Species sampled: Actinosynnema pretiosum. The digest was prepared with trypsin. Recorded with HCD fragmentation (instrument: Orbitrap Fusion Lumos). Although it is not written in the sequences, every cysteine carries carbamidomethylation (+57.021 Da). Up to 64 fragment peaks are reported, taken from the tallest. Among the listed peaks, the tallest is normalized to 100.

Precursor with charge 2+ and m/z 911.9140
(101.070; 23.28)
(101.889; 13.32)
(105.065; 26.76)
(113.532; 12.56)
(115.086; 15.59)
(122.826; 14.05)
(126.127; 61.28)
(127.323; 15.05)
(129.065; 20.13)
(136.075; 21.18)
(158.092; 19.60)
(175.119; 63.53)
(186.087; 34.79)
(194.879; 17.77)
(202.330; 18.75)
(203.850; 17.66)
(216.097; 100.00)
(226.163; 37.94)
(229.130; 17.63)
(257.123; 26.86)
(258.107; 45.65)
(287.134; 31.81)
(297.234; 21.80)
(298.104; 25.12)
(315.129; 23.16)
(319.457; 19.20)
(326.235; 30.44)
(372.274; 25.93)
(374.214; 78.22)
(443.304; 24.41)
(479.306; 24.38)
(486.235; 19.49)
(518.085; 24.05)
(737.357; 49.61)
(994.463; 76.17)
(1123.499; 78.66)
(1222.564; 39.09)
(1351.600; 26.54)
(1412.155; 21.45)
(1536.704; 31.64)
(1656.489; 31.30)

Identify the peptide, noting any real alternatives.
SQAGQEVEGAEAYEGAAR
Estimated confidence: 0.99

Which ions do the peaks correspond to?
y1 +R (175.119), y4 +GAA (374.214), y7 +AYE (737.357), y10 +GAE (994.463), y11 +E (1123.499), y12 +V (1222.564), y13 +E (1351.600), y15 +GQ (1536.704), b2 +SQ (216.097), b3 +A (287.134), y1-NH3 (158.092), y2-NH3 (229.130), y5-NH3 (486.235), int(AG) (129.065), int(GQ) (186.087), int(QAG) (257.123), int(QE) (258.107), int(GQE) (315.129), imm. Q (101.070), imm. Y (136.075)

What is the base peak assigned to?
m/z 216.097 is identified as b2, representing the first 2 residues (SQ), charge 1+.